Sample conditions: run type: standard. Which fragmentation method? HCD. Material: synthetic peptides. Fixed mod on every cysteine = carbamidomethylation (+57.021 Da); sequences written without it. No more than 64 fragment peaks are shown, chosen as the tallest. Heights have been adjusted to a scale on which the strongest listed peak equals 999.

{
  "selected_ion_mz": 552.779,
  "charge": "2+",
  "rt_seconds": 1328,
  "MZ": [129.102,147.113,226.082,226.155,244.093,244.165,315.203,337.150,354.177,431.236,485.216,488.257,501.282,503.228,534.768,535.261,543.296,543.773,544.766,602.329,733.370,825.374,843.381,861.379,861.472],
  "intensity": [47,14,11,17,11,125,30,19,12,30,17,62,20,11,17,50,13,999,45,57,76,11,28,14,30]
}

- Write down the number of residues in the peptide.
  The peptide is 9 residues long.

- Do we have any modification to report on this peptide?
  The answer is no.

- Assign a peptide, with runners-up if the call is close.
  ENKMTWAPK
How sure: 0.99

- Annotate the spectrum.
  129.102: y1-18, 147.113: y1, 226.082: b2-18, 226.155: y2-18, 244.093: b2, 244.165: y2, 315.203: y3, 354.177: b3-18, 431.236: y7(2+), 485.216: b4-18, 488.257: y8(2+), 501.282: y4, 503.228: b4, 543.773: precursor-18(2+), 602.329: y5, 733.370: y6, 843.381: b7-18, 861.472: y7

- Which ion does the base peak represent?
  It is precursor-18(2+) at m/z 543.773: the whole peptide after loss of water.